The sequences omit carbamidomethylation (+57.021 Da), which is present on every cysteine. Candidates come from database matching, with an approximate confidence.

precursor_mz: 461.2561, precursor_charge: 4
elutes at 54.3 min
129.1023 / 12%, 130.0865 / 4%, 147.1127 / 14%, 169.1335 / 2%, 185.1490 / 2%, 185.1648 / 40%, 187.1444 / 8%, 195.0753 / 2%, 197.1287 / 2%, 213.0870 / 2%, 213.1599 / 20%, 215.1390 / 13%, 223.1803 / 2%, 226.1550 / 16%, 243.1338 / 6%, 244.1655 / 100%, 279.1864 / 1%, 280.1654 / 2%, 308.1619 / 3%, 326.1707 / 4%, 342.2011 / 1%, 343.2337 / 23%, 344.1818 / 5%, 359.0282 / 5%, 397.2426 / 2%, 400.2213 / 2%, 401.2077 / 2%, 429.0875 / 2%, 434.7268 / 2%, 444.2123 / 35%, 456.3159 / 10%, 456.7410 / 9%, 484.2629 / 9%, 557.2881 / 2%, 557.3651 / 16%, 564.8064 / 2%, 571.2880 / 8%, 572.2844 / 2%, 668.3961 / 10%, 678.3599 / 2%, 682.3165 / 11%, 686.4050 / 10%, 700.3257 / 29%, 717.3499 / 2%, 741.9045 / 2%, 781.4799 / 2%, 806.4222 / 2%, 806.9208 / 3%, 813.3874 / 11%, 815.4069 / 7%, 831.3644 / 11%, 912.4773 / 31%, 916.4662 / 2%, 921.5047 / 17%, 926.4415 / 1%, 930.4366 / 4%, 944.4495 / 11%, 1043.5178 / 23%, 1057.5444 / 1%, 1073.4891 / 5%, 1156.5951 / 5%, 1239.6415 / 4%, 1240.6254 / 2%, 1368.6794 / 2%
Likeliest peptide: VLEGLREDMLETLVPK
Certainty: secure, 99%
Modified residues: none
Formula: C81H140N20O26S
Monoisotopic mass: 1840.9968 Da
Precursor error: -0.8 ppm
Intensity explained: 67%
Cleavages seen: 10 of 15
Species: Homo sapiens
Residues whose order the peaks leave open: V1-L2, G4-D8
Fragment ions:
129.1023 / 12% "y1-18", 130.0865 / 4% "y1-17", 147.1127 / 14% "y1", 169.1335 / 2% "int(VP-28)", 185.1490 / 2% "n/a", 185.1648 / 40% "a2", 187.1444 / 8% "int(TL-28)", 195.0753 / 2% "n/a", 197.1287 / 2% "int(VP)", 213.0870 / 2% "n/a", 213.1599 / 20% "b2", 215.1390 / 13% "int(TL)", 223.1803 / 2% "n/a", 226.1550 / 16% "y2-18", 243.1338 / 6% "int(LE)", 244.1655 / 100% "y2", 279.1864 / 1% "y5(2+)", 280.1654 / 2% "n/a", 308.1619 / 3% "n/a", 326.1707 / 4% "int(LET-18)", 342.2011 / 1% "b3", 343.2337 / 23% "y3", 344.1818 / 5% "int(LET)", 359.0282 / 5% "n/a", 397.2426 / 2% "n/a", 400.2213 / 2% "n/a", 401.2077 / 2% "n/a", 429.0875 / 2% "n/a", 434.7268 / 2% "n/a", 444.2123 / 35% "n/a", 456.3159 / 10% "y4", 456.7410 / 9% "b8(2+)", 484.2629 / 9% "n/a", 557.2881 / 2% "n/a", 557.3651 / 16% "y5", 564.8064 / 2% "n/a", 571.2880 / 8% "n/a", 572.2844 / 2% "n/a", 668.3961 / 10% "n/a", 678.3599 / 2% "n/a", 682.3165 / 11% "n/a", 686.4050 / 10% "y6", 700.3257 / 29% "n/a", 717.3499 / 2% "n/a", 741.9045 / 2% "y13-18(2+)", 781.4799 / 2% "y7-18", 806.4222 / 2% "y14-18(2+)", 806.9208 / 3% "y14-17(2+)", 813.3874 / 11% "n/a", 815.4069 / 7% "n/a", 831.3644 / 11% "n/a", 912.4773 / 31% "b8", 916.4662 / 2% "n/a", 921.5047 / 17% "parent(2+)", 926.4415 / 1% "n/a", 930.4366 / 4% "n/a", 944.4495 / 11% "n/a", 1043.5178 / 23% "b9", 1057.5444 / 1% "n/a", 1073.4891 / 5% "n/a", 1156.5951 / 5% "b10", 1239.6415 / 4% "n/a", 1240.6254 / 2% "n/a", 1368.6794 / 2% "b12-18"

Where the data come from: Sample origin: Homo sapiens. Peptides were generated by digestion with trypsin. Fragmentation technique: HCD.